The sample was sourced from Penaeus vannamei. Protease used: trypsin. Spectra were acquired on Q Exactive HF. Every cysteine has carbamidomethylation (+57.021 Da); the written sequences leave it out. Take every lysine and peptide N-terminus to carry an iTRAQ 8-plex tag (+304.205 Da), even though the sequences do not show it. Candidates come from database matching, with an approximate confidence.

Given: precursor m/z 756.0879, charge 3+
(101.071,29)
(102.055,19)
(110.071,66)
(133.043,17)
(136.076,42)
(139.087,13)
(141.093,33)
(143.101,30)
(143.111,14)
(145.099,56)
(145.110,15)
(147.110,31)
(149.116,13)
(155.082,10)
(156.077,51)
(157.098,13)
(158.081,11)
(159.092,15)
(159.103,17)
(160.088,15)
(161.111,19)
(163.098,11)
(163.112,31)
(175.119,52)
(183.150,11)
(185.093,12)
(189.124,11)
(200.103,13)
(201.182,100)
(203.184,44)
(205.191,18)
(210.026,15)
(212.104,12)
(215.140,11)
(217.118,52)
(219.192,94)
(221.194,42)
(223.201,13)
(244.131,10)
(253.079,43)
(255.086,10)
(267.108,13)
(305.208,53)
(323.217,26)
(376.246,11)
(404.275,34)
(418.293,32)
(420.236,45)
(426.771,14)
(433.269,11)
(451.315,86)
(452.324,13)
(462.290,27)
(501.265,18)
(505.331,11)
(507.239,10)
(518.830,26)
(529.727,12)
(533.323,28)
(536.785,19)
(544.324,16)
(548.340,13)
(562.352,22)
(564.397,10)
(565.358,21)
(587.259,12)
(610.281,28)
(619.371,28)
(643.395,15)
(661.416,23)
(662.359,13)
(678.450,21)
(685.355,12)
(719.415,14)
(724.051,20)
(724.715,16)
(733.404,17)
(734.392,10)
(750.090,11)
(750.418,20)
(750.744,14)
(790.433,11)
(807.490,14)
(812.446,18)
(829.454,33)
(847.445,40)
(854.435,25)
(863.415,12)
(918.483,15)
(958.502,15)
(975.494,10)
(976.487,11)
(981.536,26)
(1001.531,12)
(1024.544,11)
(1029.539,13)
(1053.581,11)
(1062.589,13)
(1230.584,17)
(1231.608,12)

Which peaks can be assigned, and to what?
y1 = 175.119, y5 = 544.324, y6 = 643.395, y8 = 829.454, y9 = 958.502, y10 = 1029.539, y12 = 1230.584, b1 = 420.236, b2^2+ = 426.771, b3^2+ = 462.290, b4^2+ = 518.830, b5^2+ = 562.352, b6^2+ = 619.371, b8^2+ = 719.415, b10^2+ = 812.446, precursor-18^3+ = 750.090, precursor-17^3+ = 750.418, E immonium = 102.055

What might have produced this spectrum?
DKALSNAEGEVAALNR 0.99

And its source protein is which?
Lit v 1 tropomyosin (B4YAH6), residues 75 to 90.